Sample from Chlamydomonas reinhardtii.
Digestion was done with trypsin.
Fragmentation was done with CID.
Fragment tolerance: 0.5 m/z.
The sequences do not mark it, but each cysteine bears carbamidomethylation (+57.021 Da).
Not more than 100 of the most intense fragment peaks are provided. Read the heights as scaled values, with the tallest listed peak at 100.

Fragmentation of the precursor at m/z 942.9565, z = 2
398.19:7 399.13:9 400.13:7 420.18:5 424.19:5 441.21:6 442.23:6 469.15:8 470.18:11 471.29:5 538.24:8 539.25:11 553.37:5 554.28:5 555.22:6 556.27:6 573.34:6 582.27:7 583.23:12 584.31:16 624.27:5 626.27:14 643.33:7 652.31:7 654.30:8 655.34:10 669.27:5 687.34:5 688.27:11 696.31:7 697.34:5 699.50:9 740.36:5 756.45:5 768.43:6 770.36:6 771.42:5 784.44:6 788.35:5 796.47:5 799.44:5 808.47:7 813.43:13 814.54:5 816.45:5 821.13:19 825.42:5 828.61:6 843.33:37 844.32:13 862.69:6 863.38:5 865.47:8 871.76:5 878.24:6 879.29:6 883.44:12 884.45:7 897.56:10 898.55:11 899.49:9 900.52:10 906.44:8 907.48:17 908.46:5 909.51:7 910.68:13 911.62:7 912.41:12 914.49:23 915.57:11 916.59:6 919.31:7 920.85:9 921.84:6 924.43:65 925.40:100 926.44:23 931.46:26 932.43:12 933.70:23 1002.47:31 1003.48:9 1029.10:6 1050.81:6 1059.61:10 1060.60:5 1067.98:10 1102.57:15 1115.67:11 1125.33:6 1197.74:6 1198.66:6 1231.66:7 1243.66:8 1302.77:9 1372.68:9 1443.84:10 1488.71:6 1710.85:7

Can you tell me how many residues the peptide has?
18 amino acid residues.

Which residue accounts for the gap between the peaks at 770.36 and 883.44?
It works out to 113.08, which fits leucine or isoleucine (L/I) (residue mass 113.08).

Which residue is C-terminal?
The residue is arginine (R).

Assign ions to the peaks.
573.34 is y5, 688.27 is y6, 816.45 is y7, 931.46 is y8, 1002.47 is y9, 1115.67 is y10, 1243.66 is y11, 1372.68 is y12, 1443.84 is y13, 843.33 is y16²⁺, 770.36 is b8, 883.44 is b9, 1197.74 is b12, 1710.85 is b17, 555.22 is y5-H2O, 556.27 is y5-NH3, 799.44 is y7-NH3, 914.49 is y8-NH3, 424.19 is b5-H2O, 624.27 is b7-H2O, 865.47 is b9-H2O, 884.45 is b9 iso1, 915.57 is y8-NH3 iso1, 932.43 is y8 iso1, 1003.48 is y9 iso1

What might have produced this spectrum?
EAAAVAEQLADQDQQAAR
Est. probability: 0.99

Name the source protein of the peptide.
Uncharacterized protein (CHLRE_06g298850v5, A0A2K3DQS7), residues 1237 to 1254.